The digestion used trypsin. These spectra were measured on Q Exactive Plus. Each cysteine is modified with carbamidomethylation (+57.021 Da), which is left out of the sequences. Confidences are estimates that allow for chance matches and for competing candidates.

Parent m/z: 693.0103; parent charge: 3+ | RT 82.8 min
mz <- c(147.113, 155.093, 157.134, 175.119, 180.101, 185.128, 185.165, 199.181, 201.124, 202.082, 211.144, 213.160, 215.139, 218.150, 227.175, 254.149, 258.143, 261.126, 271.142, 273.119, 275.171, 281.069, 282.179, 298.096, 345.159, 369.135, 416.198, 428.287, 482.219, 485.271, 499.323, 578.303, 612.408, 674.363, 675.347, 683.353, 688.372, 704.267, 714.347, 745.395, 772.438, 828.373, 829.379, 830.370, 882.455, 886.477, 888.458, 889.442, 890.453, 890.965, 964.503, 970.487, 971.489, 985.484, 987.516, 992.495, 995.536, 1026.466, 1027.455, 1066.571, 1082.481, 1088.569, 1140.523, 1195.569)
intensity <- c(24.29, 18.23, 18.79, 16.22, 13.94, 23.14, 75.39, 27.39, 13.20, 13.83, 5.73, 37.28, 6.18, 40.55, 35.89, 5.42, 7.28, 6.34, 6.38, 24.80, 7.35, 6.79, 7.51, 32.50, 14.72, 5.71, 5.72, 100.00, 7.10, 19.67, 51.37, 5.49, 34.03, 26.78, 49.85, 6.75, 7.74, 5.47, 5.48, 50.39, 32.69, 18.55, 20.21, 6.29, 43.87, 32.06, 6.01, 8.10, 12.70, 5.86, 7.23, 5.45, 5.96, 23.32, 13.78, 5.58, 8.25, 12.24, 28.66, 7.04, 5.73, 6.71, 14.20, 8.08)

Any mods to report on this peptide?
No, nothing to report.

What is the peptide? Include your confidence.
HCALALANCALHGGQTVQR (confidence 99%)

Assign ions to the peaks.
y7 (745.395) | y8 (882.455) | b2 (298.096) | b16-H2O++ (829.379) | y1 (175.119) | y17++ (890.453) | y9 (995.536) | b11 (1195.569) | y6 (688.372) | b4 (482.219) | y10 (1066.571) | b10 (1082.481) | b3 (369.135) | y18++ (970.487)

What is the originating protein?
NAD(+) hydrolase SARM1 (Sarm1, Q6PDS3), residues 225 to 243.

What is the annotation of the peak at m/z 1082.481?
m/z 1082.481: b10, the first 10 residues (HCALALANCA), charge 1+.